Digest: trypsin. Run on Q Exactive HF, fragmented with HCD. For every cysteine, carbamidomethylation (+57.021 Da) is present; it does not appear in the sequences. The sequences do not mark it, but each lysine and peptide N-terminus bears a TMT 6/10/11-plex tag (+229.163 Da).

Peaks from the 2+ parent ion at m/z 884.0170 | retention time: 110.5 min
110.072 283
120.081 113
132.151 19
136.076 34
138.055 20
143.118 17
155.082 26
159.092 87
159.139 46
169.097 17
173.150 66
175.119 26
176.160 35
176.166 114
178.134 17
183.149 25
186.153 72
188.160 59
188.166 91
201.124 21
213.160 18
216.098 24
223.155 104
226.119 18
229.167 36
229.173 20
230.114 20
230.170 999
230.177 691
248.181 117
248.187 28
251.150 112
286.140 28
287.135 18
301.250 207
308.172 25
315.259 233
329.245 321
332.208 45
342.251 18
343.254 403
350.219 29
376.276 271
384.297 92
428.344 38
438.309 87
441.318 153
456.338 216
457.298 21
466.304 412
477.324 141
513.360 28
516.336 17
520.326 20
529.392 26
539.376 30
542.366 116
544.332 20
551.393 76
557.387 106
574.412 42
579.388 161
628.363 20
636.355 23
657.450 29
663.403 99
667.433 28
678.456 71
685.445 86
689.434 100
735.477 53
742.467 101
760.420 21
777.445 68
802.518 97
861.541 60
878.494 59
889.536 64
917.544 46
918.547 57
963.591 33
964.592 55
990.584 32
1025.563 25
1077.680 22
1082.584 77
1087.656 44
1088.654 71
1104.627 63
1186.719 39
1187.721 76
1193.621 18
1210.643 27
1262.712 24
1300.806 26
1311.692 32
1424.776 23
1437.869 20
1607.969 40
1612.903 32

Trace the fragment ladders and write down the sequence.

The precursor ion (m/z 884.0170, charge 2+) has a neutral mass of 1766.019 Da.

y series (read from the C-terminus; start 19.018, water plus a proton):
y1 376.276: +357.258 = K(+229.16)
y2 477.324: +101.048 = T
y3 663.403: +186.079 = W
y4 777.445: +114.042 = N
y5 878.494: +101.049 = T
y6 1025.563: +147.069 = F
y7 1082.584: +57.021 = G
y8 1210.643: +128.059 = Q
y9 1311.692: +101.049 = T
y10 1424.776: +113.084 = L/I
Taking the last y ion from MH+ leaves 342.25 = L/I with the terminal +229.16

Start at 1.007 (a proton) and follow the b series from the N-terminus:
b1 343.254: +342.247 = L/I with the terminal +229.16
b2 456.338: +113.084 = L/I
b3 557.387: +101.049 = T
b4 685.445: +128.058 = Q
b5 742.467: +57.022 = G
b6 889.536: +147.069 = F
b7 990.584: +101.048 = T
b8 1104.627: +114.043 = N
Gap between the last b ion and the whole peptide (MH+, less water): 644.39 = residues not identified by this step

The matched peptide reads LLTQGFTNWTK and has a calculated mass of 1766.013 Da. The ladders do not distinguish L from I.

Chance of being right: 99%
Peaks accounted for: tag ion = 230.170, b1 = 343.254, y1 = 376.276, a1 = 315.259, b2 = 456.338, y2 = 477.324, imm(F) = 120.081, b3 = 557.387, b5 = 742.467, y3 = 663.403, imm(W) = 159.092, b4 = 685.445, y7 = 1082.584, y4 = 777.445, b6 = 889.536, b8 = 1104.627, a6 = 861.541, y5 = 878.494, a2 = 428.344, b7 = 990.584, y9 = 1311.692, b3-H2O = 539.376, a4 = 657.450, b4-H2O = 667.433, y8 = 1210.643, a3 = 529.392, y6 = 1025.563, y10 = 1424.776, y4-NH3 = 760.420, y8-NH3 = 1193.621, int. TQG = 287.135